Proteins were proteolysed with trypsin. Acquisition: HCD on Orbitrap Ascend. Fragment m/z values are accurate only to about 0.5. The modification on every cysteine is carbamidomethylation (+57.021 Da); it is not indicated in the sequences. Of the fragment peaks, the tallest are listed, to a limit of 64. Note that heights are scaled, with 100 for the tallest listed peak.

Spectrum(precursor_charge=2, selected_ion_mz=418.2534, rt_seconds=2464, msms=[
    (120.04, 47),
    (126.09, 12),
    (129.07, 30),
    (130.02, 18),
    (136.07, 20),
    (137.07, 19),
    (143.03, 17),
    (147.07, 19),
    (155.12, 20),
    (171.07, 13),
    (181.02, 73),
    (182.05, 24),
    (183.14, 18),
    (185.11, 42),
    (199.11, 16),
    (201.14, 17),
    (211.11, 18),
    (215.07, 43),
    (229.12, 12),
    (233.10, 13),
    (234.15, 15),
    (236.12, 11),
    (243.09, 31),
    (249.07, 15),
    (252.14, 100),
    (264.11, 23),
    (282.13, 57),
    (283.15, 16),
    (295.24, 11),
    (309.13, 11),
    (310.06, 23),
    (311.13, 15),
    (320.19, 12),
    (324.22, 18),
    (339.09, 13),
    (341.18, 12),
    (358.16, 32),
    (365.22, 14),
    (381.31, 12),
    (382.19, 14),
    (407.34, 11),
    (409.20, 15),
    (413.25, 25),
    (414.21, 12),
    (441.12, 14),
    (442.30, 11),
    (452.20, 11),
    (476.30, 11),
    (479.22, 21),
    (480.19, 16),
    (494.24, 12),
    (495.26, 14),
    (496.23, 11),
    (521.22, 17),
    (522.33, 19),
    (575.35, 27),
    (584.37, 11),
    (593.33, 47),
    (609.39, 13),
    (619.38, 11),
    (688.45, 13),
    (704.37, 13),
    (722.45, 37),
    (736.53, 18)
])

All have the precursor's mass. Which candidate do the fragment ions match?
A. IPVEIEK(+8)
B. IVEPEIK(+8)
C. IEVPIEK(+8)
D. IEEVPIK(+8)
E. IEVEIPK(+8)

E

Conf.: near certain, 99%
Peak labels: 155.12 = y1 | 252.14 = y2 | 365.22 = y3 | 494.24 = y4 | 593.33 = y5 | 722.45 = y6 | 243.09 = b2 | 584.37 = b5 | 234.15 = y2-H2O | 476.30 = y4-H2O | 575.35 = y5-H2O | 704.37 = y6-H2O | 324.22 = b3-H2O | 215.07 = a2 | 409.20 = precursor-H2O^2+